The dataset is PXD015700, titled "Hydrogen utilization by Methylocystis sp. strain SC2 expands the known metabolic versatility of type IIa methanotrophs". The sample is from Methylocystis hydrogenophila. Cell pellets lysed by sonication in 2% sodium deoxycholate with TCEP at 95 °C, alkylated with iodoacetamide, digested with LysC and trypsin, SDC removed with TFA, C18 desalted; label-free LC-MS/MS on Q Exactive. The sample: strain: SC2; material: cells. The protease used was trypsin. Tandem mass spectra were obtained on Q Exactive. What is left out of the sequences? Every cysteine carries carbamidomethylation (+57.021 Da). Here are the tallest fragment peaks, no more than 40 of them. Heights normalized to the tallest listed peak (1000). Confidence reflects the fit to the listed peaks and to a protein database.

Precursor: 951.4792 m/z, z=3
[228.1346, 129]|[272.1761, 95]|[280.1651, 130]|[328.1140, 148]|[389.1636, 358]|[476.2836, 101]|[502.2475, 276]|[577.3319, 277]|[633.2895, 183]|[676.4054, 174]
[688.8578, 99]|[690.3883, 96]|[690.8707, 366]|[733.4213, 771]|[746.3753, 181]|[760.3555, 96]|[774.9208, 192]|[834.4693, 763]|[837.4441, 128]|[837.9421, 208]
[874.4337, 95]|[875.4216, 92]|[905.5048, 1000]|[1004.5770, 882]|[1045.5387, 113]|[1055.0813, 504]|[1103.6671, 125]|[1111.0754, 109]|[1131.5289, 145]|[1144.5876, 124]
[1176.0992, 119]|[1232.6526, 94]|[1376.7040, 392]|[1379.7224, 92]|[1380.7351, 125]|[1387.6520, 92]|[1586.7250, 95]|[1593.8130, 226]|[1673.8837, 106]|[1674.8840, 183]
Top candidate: AMWLMLQQEKPDDYVVATGVTTTVR, secure, 99%
Intensity explained: 63%
Ions assigned: y5-H2O(2+) 280.1651 | internal PDD 328.1140 | b3 389.1636 | y4 476.2836 | b4 502.2475 | y5 577.3319 | b5 633.2895 | y6 676.4054 | y7 733.4213 | b6 746.3753 | y8 834.4693 | b7 874.4337 | y9 905.5048 | y10 1004.5770 | b9 1131.5289 | y21(2+) 1176.0992 | y22(2+) 1232.6526 | b13 1586.7250 | y15 1593.8130